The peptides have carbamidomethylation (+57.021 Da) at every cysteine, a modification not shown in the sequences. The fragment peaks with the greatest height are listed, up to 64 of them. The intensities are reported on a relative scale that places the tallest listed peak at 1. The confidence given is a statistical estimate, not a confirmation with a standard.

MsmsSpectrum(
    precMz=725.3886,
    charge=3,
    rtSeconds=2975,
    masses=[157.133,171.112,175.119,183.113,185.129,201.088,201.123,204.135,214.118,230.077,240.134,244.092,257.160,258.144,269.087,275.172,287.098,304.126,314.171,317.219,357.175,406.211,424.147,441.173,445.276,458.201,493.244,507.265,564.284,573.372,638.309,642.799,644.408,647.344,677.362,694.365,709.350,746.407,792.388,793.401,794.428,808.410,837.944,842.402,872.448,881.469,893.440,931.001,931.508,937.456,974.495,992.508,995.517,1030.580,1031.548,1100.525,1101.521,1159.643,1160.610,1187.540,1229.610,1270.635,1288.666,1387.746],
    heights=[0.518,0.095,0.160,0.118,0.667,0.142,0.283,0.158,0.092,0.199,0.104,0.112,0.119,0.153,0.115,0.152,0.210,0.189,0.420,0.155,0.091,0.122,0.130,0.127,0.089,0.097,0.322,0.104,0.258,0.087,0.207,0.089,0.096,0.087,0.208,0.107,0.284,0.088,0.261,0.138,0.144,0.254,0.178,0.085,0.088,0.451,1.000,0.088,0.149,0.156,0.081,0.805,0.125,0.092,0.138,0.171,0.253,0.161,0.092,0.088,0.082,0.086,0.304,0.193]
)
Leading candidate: LAEVSSSLVEEEEKAKQLGK
Confidence: 0.99
Calculated mass: 2173.1478 Da; Error: -1.8 ppm; Measured neutral mass: 2173.144 Da
Peak identities:
| m/z | ion |
|---|---|
| 157.133 | a2 |
| 185.129 | b2 |
| 204.135 | y2 |
| 314.171 | b3 |
| 317.219 | y3 |
| 445.276 | y4 |
| 573.372 | y5 |
| 644.408 | y6 |
| 694.365 | y12(2+) |
| 792.388 | b15-H2O(2+) |
| 794.428 | y14(2+) |
| 837.944 | y15(2+) |
| 872.448 | y16-H2O(2+) |
| 881.469 | y16(2+) |
| 931.001 | y17(2+) |
| 931.508 | y17(2+) M+1 |
| 995.517 | y18(2+) |
| 1030.580 | y9 |
| 1159.643 | y10 |
| 1288.666 | y11 |
| 1387.746 | y12 |

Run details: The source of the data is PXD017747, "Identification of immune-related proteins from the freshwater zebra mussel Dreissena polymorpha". Sample species: Dreissena polymorpha. The peptides result from digestion with trypsin. Spectra from Q Exactive HF.